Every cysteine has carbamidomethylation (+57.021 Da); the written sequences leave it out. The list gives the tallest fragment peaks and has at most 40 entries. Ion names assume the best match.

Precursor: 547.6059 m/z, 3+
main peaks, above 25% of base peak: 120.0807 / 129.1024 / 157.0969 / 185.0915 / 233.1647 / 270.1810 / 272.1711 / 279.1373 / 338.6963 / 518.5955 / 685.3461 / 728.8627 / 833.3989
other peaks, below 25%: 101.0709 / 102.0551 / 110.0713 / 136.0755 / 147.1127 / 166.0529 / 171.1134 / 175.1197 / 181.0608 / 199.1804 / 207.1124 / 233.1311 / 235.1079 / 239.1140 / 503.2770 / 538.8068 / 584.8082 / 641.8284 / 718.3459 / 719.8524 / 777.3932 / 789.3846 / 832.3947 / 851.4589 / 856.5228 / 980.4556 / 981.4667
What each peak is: {"y12++": 728.8627, "imm F": 120.0807, "a2": 157.0969, "y11++": 685.3461, "y13+++": 518.5955, "b2": 185.0915, "y5++": 338.6963, "y1": 175.1197, "imm Y": 136.0755, "y13++": 777.3932, "b8-H2O": 832.3947, "y9++": 584.8082, "y10++": 641.8284, "y12-H2O++": 719.8524, "y8++": 503.2770}
Suggested sequence: SPSSNYITDRPFTR [near certain]
PTMs: none | Precursor error: +0.3 ppm | Cleavages seen: 8 of 13 | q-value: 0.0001 | Order not shown by the fragments: I7-D9, R10-T13

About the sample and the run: Cleavage enzyme: trypsin. Note that fragmentation was by HCD.